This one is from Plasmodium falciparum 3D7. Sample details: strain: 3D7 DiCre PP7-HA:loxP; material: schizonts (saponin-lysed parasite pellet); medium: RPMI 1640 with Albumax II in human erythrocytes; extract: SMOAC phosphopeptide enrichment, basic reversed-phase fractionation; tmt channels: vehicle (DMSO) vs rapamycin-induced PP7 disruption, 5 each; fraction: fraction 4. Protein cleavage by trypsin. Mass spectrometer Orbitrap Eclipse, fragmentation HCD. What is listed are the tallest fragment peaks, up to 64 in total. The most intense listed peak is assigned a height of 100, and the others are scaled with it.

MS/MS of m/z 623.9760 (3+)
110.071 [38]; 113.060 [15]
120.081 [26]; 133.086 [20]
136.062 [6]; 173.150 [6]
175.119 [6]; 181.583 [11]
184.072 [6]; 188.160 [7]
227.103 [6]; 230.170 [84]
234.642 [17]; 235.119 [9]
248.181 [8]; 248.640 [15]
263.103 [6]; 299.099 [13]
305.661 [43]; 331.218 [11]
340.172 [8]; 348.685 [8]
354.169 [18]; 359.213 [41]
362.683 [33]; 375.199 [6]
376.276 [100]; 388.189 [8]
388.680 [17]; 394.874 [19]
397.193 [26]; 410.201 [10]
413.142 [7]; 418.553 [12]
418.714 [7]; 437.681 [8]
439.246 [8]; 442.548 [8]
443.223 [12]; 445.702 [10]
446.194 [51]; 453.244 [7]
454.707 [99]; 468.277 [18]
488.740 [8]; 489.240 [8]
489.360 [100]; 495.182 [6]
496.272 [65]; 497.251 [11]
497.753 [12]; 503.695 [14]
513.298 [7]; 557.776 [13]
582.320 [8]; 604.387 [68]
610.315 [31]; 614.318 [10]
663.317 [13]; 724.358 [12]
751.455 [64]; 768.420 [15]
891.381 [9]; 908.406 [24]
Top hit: (+229.16)-EHNNS(+79.97)DIFDIK(+229.16)
Match probability: 99%
Explained intensity: 68%; Bonds covered: 9 of 10; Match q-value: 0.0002; Precursor neutral mass: 1868.906 Da; Residues whose order the peaks leave open: S5-D6
Labelled peaks: y2 (489.360), y1 (376.276), b6-H3PO4 2+ (454.707), cleaved tag (230.170), y3 (604.387), b2 (496.272), y4 (751.455), b3 2+ (305.661), b1 (359.213), immonium H (110.071), b4 2+ (362.683), b3 (610.315), b5-H3PO4 2+ (397.193), immonium F (120.081), b6-H3PO4 (908.406), a2 (468.277), b4-NH3 2+ (354.169), b2 2+ (248.640), b6 2+ (503.695), b4 (724.358), a1 (331.218), a3 (582.320), b6-NH3 2+ (495.182), int(FD) (263.103)